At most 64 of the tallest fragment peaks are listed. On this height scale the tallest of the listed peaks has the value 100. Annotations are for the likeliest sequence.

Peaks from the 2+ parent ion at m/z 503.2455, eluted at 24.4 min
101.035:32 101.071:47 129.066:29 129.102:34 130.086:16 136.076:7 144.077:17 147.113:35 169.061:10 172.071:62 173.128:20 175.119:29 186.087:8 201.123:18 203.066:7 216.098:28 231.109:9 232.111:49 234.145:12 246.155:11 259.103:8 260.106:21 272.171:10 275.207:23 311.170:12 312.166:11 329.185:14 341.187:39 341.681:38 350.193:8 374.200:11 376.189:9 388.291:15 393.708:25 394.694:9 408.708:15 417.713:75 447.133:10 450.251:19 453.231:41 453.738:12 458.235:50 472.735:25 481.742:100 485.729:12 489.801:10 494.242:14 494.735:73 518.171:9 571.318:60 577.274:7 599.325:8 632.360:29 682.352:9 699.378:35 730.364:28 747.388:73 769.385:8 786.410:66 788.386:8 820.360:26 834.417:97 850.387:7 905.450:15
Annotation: 101.035 = b1 | 129.102 = y1-H2O | 130.086 = y1-NH3 | 144.077 = a2 | 147.113 = y1 | 172.071 = b2 | 203.066 = internal-SD | 231.109 = a3 | 259.103 = b3 | 275.207 = y2 | 374.200 = y6 2+ | 388.291 = y3 | 408.708 = y7-H2O 2+ | 417.713 = y7 2+ | 447.133 = internal-SDED | 453.231 = y8 2+ | 494.242 = p-H2O 2+ | 494.735 = p-NH3 2+ | 632.360 = y5 | 730.364 = y6-NH3 | 747.388 = y6 | 834.417 = y7 | 905.450 = y8
Hits: {"(+43.01)-GASDEDIKK": "65%", "(+43.01)-GASDEDLKK": "35%"}

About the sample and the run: organism=Homo sapiens. Recorded for this sample: material: cell line; strain: 59M. enzyme=trypsin. Which fragmentation method? HCD.